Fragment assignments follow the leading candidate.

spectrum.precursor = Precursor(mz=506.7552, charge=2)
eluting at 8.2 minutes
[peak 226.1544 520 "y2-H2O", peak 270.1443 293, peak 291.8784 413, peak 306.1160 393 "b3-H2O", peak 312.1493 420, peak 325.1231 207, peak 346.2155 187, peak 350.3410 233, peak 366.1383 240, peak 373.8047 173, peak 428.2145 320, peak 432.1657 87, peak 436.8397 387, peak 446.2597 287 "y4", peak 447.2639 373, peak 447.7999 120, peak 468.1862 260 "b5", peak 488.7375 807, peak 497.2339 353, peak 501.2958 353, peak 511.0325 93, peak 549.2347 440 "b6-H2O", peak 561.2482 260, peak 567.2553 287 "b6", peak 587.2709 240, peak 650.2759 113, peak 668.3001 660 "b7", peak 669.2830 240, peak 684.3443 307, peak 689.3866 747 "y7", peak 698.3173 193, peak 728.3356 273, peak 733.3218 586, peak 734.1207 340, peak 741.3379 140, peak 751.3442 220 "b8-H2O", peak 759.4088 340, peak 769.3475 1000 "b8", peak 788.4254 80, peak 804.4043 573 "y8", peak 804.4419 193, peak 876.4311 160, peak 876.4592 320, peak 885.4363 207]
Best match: HADGSVTTPK
Match probability: 99%
Formula: C42H69N13O16
Calculated monoisotopic mass: 1011.4985 Da
Intensity explained: 37%
Source protein: 3-methylmercaptopropionyl-CoA dehydrogenase (BruAb2_0437, Q578S3)
Position in protein: 68-77

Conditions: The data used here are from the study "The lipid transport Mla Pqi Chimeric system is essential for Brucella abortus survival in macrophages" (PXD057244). The sample material stems from Brucella abortus. Experimental condition: material: cell lysate; extract: Strep-tag affinity pull-down of MpcA (MagStrep XT beads). Digestion: trypsin. Instrument of acquisition: timsTOF Pro.